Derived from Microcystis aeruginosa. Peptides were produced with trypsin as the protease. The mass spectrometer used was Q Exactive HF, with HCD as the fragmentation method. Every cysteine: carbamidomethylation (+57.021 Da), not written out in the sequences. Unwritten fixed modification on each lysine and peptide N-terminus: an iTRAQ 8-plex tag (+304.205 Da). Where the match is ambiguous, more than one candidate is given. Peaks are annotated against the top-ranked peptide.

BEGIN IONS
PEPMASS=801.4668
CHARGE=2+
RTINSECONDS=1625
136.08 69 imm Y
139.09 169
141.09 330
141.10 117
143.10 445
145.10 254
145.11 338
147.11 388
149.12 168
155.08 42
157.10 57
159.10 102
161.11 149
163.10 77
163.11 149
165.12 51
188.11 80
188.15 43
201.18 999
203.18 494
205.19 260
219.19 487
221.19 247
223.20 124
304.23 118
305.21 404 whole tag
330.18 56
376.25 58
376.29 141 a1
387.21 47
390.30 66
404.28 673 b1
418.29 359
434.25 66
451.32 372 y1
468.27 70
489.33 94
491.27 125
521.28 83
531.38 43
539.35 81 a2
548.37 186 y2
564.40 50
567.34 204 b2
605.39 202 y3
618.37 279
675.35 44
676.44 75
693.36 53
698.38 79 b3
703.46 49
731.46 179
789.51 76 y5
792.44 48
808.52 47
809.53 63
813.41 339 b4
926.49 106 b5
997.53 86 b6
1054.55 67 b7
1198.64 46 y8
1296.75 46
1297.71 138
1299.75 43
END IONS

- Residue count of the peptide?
  Residue count: 9.

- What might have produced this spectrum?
  VYMDLAGPK
Estimated probability: 90%
Not ruled out: none found

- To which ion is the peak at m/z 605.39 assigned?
  The signal at m/z 605.39 is annotated y3: the last 3 residues (GPK), charge 1+.

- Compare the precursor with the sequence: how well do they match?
  Calculated m/z 801.4627 implies an error of +5.1 ppm.